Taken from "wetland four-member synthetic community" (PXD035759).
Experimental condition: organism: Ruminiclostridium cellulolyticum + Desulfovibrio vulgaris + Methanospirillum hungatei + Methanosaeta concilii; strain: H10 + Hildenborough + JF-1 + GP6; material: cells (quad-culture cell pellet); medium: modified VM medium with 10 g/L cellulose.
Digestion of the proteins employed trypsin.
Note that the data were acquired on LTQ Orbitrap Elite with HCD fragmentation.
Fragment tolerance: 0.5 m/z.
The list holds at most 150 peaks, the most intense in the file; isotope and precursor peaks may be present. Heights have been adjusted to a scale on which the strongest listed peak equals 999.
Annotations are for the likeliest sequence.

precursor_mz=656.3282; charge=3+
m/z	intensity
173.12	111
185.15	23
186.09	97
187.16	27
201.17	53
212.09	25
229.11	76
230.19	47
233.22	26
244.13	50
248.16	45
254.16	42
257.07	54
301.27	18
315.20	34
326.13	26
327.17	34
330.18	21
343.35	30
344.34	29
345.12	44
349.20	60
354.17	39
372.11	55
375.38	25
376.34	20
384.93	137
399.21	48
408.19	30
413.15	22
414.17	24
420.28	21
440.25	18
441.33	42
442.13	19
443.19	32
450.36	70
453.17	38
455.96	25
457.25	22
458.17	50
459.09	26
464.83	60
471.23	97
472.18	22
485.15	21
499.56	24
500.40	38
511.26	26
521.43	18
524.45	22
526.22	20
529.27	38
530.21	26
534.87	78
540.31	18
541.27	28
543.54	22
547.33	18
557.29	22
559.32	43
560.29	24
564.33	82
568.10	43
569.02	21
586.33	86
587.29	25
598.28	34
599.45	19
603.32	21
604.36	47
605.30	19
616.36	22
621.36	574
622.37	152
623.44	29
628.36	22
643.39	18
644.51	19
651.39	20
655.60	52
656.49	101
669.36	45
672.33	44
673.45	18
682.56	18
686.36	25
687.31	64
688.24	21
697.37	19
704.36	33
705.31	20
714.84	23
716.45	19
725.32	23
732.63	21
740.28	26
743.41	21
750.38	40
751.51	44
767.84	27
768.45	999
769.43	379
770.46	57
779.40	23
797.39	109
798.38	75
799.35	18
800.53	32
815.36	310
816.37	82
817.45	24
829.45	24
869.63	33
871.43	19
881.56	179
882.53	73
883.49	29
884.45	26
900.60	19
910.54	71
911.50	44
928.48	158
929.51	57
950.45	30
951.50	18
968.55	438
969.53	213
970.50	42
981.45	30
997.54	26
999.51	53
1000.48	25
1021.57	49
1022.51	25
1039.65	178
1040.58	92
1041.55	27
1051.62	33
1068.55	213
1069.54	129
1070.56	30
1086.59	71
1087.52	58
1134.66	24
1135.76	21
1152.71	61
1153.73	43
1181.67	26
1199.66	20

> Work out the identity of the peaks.
248.16: y2 +TK, 349.20: y3 +T, 450.36: y4 +T, 564.33: y5 +N, 621.36: y6 +G, 768.45: y7 +F, 384.93: y7²⁺, 881.56: y8 +I, 968.55: y9 +S, 1039.65: y10 +A, 1152.71: y11 +L, 186.09: b3 +GAG, 257.07: b4 +A, 372.11: b5 +D, 471.23: b6 +V, 586.33: b7 +D, 687.31: b8 +T, 815.36: b9 +Q, 928.48: b10 +L, 999.51: b11 +A, 1086.59: b12 +S, 1199.66: b13 +I, 669.36: b8-H2O, 797.39: b9-H2O, 1068.55: b12-H2O, 472.18: b6 M+1, 587.29: b7 M+1, 622.37: y6 M+1, 688.24: b8 M+1, 769.43: y7 M+1, 816.37: b9 M+1, 929.51: b10 M+1, 969.53: y9 M+1, 1000.48: b11 M+1, 1040.58: y10 M+1, 1069.54: b12-H2O M+1, 1087.52: b12 M+1, 1153.73: y11 M+1

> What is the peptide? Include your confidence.
GAGADVDTQLASIFGNTTTK
Posterior probability: 99%

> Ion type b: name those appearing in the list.
b3, b4, b5, b6, b7, b8, b9, b10, b11, b12 and b13.

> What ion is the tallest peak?
The m/z 768.45 peak is y7, meaning the last 7 residues (FGNTTTK), charge 1+.

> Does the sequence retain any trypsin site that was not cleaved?
Missed cleavages: none.